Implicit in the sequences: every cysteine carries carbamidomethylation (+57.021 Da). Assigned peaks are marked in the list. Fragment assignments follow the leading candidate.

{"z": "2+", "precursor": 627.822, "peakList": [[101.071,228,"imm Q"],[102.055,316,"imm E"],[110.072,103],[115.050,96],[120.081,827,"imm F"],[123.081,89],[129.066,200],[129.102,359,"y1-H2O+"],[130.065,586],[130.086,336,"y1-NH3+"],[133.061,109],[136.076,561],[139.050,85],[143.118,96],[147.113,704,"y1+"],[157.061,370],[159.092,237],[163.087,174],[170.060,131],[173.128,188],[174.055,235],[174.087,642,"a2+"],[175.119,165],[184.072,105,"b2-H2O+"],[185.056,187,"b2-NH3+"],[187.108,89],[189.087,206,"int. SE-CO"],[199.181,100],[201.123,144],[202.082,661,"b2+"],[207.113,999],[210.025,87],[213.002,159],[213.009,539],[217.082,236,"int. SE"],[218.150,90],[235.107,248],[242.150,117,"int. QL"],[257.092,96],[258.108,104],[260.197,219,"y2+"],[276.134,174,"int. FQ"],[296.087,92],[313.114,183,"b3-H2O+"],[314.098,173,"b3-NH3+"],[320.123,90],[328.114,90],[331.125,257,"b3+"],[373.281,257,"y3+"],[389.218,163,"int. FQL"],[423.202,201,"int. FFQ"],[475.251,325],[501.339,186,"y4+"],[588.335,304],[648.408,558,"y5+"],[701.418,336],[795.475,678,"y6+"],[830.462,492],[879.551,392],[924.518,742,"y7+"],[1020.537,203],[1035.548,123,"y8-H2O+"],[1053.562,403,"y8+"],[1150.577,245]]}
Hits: {"NSEEFFQLLK": "99%"}
Mods: none
Share of listed intensity explained: 52%
Backbone bonds with an ion: 8 of 9
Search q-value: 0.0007
Residues the ladder does not order: N1-S2

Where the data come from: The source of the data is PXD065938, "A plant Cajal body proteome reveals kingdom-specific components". Taxonomy: Nicotiana benthamiana. Sample details: material: leaf; extract: streptavidin-enriched biotinylated proteins; treatment: biotin labelling; method: Q Exactive HF, top7; pooled peak list. Cleaved with trypsin. Peaks come from MaxQuant's processed lists, in which most multiply charged fragments are given as 1+.